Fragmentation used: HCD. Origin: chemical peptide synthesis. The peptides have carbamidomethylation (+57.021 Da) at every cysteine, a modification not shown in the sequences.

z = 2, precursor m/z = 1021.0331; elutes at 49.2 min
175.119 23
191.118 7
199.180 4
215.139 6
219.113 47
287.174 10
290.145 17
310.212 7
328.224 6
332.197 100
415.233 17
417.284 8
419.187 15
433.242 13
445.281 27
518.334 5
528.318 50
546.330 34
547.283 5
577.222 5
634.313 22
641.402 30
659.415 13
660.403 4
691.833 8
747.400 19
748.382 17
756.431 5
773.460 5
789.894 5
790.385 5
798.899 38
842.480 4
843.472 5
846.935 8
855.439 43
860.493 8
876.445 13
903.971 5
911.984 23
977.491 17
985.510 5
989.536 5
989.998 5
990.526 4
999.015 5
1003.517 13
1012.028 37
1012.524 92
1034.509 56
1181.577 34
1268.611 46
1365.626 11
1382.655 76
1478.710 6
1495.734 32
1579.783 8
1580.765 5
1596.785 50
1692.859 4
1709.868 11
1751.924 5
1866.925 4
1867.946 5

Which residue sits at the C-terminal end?
R, that is, arginine.

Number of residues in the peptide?
Residues: 18.

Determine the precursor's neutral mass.
The m/z less the proton mass (1.00728), all multiplied by 2, is 2040.052 Da.

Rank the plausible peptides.
AFIITLNSFGTELSKEDR
How sure: almost certain, 99%

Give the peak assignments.
y1 175.119 | a2 191.118 | internal IT 215.139 | b2 219.113 | y2 290.145 | internal IIT-H2O 310.212 | internal IIT 328.224 | b3 332.197 | a4 417.284 | y3 419.187 | b4 445.281 | a5 518.334 | b5-H2O 528.318 | b5 546.330 | y4 547.283 | y5 634.313 | b6-H2O 641.402 | b6 659.415 | y12^2 691.833 | y6 747.400 | y13^2 748.382 | b7-NH3 756.431 | b7 773.460 | y14-H2O^2 789.894 | y14-NH3^2 790.385 | y14^2 798.899 | b8-H2O 842.480 | b8-NH3 843.472 | y15-NH3^2 846.935 | y15^2 855.439 | b8 860.493 | y7 876.445 | y16^2 911.984 | y8 977.491 | y17^2 985.510 | b9-H2O 989.536 | b9-NH3 990.526 | p-H2O^2 1012.028 | p-NH3^2 1012.524 | y9 1034.509 | y10 1181.577 | y11 1268.611 | y12-NH3 1365.626 | y12 1382.655 | y13-NH3 1478.710 | y13 1495.734 | y14 1596.785 | y15-NH3 1692.859 | y15 1709.868 | b16 1751.924 | b17 1866.925

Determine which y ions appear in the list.
y1, y2, y3, y4, y5, y6, y7, y8, y9, y10, y11, y12, y13, y14, y15, y16 and y17.

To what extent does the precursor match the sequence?
Expected m/z 1021.0337; deviation -0.6 ppm.

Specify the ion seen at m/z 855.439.
The signal at m/z 855.439 is annotated y15^2: the last 15 residues (ITLNSFGTELSKEDR), charge 2+.

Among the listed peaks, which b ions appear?
b2, b3, b4, b5, b6, b7, b8, b16 and b17.